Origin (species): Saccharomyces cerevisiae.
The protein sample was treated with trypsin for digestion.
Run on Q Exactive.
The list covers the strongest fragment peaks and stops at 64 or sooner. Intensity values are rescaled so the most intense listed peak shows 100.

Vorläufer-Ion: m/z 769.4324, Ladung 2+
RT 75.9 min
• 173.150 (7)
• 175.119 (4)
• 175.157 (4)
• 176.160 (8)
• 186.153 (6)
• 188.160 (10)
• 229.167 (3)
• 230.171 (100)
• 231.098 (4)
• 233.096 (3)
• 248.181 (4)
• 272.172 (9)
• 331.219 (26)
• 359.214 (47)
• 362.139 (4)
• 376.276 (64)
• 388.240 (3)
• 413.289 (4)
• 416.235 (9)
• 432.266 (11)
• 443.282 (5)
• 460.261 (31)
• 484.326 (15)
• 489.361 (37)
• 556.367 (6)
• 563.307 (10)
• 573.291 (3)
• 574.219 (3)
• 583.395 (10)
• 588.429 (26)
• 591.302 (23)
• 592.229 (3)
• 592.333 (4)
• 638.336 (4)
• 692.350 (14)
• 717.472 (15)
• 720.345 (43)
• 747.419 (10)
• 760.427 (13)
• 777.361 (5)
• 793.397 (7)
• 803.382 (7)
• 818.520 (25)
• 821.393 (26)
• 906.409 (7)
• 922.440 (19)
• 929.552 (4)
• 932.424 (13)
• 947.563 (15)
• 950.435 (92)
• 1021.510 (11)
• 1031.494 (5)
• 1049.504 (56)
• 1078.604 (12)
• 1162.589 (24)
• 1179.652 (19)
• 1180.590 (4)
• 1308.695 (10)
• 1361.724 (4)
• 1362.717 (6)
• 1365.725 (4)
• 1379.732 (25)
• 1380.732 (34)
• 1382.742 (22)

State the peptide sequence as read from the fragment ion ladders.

Charge 2+ and m/z 769.4324 put the neutral mass of the precursor at 1536.850 Da.

y ladder, starting at 19.018 for water plus a proton, read from the C-terminus:
y1 376.276: +357.258 = K(+229.16)
y2 489.361: +113.085 = L/I
y3 588.429: +99.068 = V
y4 717.472: +129.043 = E
y5 818.520: +101.048 = T
y6 947.563: +129.043 = E
y7 1078.604: +131.041 = M
y8 1179.652: +101.048 = T
Going from the last y ion to the whole peptide (MH+): 358.21 = E with the terminal +229.16

b series from the N-terminal end, starting value H+ (1.007):
b1 359.214: +358.207 = E with the terminal +229.16
b2 460.261: +101.047 = T
b3 591.302: +131.041 = M
b4 720.345: +129.043 = E
b5 821.393: +101.048 = T
b6 950.435: +129.042 = E
b7 1049.504: +99.069 = V
b8 1162.589: +113.085 = L/I
From the last b ion up to MH+ less water: 357.26 = K(+229.16)

The peptide (tmt)-ETMETEVIK(tmt) is the match, with a theoretical mass of 1536.847 Da. Caveat: nothing in these steps tells L from I.

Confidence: 0.99
Matched peaks: 230.17: whole tag | 231.10: internal-ET | 233.10: internal-TM | 331.22: a1 | 359.21: b1 | 362.14: internal-TME | 376.28: y1 | 432.27: a2 | 460.26: b2 | 489.36: y2 | 563.31: a3 | 573.29: b3-H2O | 588.43: y3 | 591.30: b3 | 692.35: a4 | 717.47: y4 | 720.35: b4 | 760.43: p-H2O(2+) | 793.40: a5 | 803.38: b5-H2O | 818.52: y5 | 821.39: b5 | 922.44: a6 | 929.55: y6-H2O | 932.42: b6-H2O | 947.56: y6 | 950.44: b6 | 1021.51: a7 | 1031.49: b7-H2O | 1049.50: b7 | 1078.60: y7 | 1162.59: b8 | 1179.65: y8